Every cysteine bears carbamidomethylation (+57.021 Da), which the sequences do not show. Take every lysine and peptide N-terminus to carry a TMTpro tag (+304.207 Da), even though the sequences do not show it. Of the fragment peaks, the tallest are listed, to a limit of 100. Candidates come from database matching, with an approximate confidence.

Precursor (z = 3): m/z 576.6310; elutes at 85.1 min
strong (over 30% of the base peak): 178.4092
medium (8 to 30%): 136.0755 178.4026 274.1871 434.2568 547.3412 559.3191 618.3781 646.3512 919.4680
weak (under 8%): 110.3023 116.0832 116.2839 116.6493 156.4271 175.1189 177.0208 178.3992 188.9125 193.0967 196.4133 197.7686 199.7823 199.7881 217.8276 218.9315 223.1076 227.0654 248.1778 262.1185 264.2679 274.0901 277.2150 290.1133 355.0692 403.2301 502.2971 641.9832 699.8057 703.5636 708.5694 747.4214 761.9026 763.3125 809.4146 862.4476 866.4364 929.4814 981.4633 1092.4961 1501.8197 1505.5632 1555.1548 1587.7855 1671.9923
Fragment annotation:
y_1	175.1189
y_2	274.1871
y_3	403.2301
y_4	502.2971
y_5	559.3191
y_6	646.3512
y_7	809.4146
y_8	866.4364
y_9	981.4633
b_1	434.2568
b_2	547.3412
b_3	618.3781
b_4	747.4214
b_5	862.4476
b_6	919.4680
y_10-18	1092.4961
imm(Y)	136.0755
Top hit: ELAEDGYSGVEVR
Confidence in the match: 99%
Protein: Small ribosomal subunit protein uS3 (RPS3, P23396) | Species: Homo sapiens | Precursor neutral mass: 1726.871 Da

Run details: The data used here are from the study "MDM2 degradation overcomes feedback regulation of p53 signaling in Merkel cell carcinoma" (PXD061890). Sample origin: Homo sapiens. For digestion, trypsin was used. Recorded with HCD fragmentation (instrument: Orbitrap Fusion Lumos).